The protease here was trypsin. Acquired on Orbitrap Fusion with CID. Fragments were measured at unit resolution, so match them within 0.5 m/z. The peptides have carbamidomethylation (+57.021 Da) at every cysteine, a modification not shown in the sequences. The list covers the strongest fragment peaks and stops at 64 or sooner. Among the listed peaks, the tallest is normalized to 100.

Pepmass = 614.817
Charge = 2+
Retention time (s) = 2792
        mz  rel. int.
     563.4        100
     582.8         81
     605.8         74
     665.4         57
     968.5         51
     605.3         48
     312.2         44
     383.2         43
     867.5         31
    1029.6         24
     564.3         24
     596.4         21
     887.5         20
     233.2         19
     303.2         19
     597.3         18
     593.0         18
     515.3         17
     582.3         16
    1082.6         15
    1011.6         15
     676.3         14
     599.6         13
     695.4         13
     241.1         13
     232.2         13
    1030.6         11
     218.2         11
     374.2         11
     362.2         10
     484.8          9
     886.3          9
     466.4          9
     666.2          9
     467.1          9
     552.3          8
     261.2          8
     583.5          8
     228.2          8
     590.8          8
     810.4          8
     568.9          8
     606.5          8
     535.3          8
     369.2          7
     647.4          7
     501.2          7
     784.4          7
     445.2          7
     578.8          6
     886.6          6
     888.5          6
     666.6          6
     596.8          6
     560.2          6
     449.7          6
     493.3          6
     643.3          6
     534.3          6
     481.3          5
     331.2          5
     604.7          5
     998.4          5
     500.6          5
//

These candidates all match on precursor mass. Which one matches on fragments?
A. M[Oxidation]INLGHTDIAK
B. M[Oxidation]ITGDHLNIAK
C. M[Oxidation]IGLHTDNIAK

M[Oxidation]ITGDHLNIAK, labeled B. A count of matched b and y ions gives 8 for A, 15 for B and 11 for C.

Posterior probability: 0.95
Matched peaks:
ion	m/z
y2	218.2
a2	233.2
b2	261.2
y3	331.2
b3	362.2
y4	445.2
y9 2+	484.8
b5	534.3
parent-H2O 2+	605.8
a6	643.3
y6	695.4
b7	784.4
y8	867.5
y9	968.5
b9	1011.6
b10	1082.6